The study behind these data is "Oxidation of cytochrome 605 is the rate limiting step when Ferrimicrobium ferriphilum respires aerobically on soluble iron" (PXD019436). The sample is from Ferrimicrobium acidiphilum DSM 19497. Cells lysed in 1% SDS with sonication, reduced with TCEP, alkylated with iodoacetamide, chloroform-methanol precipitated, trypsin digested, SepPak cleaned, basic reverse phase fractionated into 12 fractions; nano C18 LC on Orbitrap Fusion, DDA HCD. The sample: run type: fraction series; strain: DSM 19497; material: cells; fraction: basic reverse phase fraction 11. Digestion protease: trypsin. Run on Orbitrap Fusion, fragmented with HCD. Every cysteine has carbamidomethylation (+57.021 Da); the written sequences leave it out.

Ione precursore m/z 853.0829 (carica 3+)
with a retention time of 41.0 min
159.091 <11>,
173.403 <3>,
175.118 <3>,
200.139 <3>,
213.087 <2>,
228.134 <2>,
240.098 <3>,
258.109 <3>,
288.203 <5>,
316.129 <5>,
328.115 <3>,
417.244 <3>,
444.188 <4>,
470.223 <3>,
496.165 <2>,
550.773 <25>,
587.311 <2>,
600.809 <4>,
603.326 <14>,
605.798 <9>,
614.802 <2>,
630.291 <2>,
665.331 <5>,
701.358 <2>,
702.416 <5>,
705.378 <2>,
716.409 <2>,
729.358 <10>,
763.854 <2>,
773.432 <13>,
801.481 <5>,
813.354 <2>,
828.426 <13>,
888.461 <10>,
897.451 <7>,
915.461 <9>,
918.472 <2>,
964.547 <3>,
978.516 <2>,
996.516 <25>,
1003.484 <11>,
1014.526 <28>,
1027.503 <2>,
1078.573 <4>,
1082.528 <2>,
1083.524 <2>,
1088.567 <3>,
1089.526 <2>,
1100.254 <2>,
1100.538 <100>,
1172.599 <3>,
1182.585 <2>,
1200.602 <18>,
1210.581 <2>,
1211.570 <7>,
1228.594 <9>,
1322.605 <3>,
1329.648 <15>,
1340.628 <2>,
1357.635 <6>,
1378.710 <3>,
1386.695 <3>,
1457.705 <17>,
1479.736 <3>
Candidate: YLTDHVVSVWEQPDDGIWEIR
Confidence: very strong, 99%
Calculated mass: 2556.2285 Da
Explained intensity: 86%
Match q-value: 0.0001
From protein: Trehalase (FEAC_05640, A0A0D8FX71)
Position in protein: 372-392
Species: Ferrimicrobium acidiphilum
Observed mass: 2556.227 Da
Peak assignments: 175.118 -> y(1), 288.203 -> y(2), 417.244 -> y(3), 603.326 -> y(4), 716.409 -> y(5), 773.432 -> y(6), 888.461 -> y(7), 1003.484 -> y(8), 1100.538 -> y(9), 550.773 -> y(9)++, 1228.594 -> y(10), 614.802 -> y(10)++, 1357.635 -> y(11), 630.291 -> b(5), 729.358 -> b(6), 828.426 -> b(7), 915.461 -> b(8), 1014.526 -> b(9), 1200.602 -> b(10), 600.809 -> b(10)++, 1329.648 -> b(11), 665.331 -> b(11)++, 1457.705 -> b(12), 1082.528 -> y(9)-H2O, 1210.581 -> y(10)-H2O, 1211.570 -> y(10)-NH3, 605.798 -> y(10)-H2O++, 763.854 -> y(12)-NH3++, 897.451 -> b(8)-H2O, 996.516 -> b(9)-H2O, 1182.585 -> b(10)-H2O, 701.358 -> a(6), 213.087 -> internal-PD, 240.098 -> internal-EQ-H2O, 258.109 -> internal-EQ, 316.129 -> internal-WE, 328.115 -> internal-PDD, 444.188 -> internal-WEQ, 159.091 -> W immonium